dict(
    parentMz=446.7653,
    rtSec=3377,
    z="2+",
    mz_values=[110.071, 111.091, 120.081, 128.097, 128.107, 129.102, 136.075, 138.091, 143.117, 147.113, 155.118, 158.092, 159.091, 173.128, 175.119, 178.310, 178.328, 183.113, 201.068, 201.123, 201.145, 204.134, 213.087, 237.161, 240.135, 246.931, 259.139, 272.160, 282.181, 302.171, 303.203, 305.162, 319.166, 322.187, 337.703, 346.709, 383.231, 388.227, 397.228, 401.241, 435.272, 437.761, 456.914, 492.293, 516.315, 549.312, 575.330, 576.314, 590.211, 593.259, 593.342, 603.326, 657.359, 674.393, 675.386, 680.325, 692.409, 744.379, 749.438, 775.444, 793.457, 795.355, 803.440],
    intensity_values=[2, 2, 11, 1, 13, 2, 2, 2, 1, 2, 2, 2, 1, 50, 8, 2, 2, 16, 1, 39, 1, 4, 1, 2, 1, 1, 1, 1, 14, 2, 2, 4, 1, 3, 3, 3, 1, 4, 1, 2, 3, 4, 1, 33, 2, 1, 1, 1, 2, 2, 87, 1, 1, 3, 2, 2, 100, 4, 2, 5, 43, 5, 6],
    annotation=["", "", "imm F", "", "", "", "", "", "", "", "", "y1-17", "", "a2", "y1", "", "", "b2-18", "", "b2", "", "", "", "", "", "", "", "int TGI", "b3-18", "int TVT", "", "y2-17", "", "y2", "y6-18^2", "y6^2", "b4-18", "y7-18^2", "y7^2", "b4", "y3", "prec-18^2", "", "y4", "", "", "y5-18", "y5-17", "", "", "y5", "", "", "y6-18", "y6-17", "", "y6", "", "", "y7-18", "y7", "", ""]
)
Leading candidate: VTVTGIFR
Match confidence: firm
Competing matches: -
Precursor error: -2.0 ppm
Share of listed intensity explained: 85%
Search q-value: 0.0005
Neutral mass: 891.516 Da
Residues whose order the peaks leave open: none

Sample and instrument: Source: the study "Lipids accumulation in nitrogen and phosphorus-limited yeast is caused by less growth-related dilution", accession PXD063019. The study covers Yarrowia lipolytica and Rhodotorula toruloides. Sample conditions: strain: IFO0880; material: cells; method: label-free data-dependent acquisition, Orbitrap Fusion Lumos. Digestion of the proteins employed trypsin. Fragmentation was carried out by HCD.